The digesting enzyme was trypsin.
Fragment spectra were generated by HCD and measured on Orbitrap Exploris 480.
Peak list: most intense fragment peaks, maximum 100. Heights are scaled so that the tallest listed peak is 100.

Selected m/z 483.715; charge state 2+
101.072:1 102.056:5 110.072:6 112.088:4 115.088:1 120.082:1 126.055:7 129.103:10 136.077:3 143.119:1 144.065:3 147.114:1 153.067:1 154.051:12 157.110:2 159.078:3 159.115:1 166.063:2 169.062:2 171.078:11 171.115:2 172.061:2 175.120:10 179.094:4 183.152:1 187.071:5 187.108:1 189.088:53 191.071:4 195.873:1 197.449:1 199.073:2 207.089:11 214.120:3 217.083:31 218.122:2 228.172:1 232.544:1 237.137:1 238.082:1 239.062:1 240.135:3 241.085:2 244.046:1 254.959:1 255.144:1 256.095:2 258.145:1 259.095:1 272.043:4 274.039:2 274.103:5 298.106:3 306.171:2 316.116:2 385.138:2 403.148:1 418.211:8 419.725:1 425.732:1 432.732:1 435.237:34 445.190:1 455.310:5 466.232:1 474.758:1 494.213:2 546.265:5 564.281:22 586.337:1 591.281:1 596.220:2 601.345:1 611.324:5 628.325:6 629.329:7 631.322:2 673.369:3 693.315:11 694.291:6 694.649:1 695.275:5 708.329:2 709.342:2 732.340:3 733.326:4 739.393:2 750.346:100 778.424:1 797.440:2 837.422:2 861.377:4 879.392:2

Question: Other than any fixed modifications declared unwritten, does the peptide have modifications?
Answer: No reportable modification.

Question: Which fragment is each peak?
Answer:
y1 +R: 175.120
y3 +PY: 435.237
y4 +E: 564.281
y6 +GE: 750.346
y7 +E: 879.392
b2 +SE: 217.083
b3 +G: 274.103
b4 +E: 403.148
y1-H2O: 157.110
y3-NH3: 418.211
y4-H2O: 546.265
y6-H2O: 732.340
y6-NH3: 733.326
y7-H2O: 861.377
b2-H2O: 199.073
b3-H2O: 256.095
b4-H2O: 385.138
a2: 189.088
internal EG-CO: 159.078
internal EG-H2O: 169.062
internal EG: 187.071
internal EE-H2O: 241.085
internal EE: 259.095
internal EGE-H2O: 298.106
internal EGE: 316.116
Imm-E: 102.056
Imm-R-NH3: 112.088
Imm-Y: 136.077

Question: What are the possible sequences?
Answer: SEGEEPYR
Conf.: 0.99

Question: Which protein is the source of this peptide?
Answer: RNA-binding protein KhpB (khpB, A0A6N7IVN4, Desulfofundulus thermobenzoicus), residues 191 to 198 (not unique: other genes encoding it, 1).

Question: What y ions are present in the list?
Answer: y1, y3, y4, y6 and y7.

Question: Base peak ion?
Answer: The peak at m/z 750.346 is assigned to y6, which represents the last 6 residues (GEEPYR), charge 1+.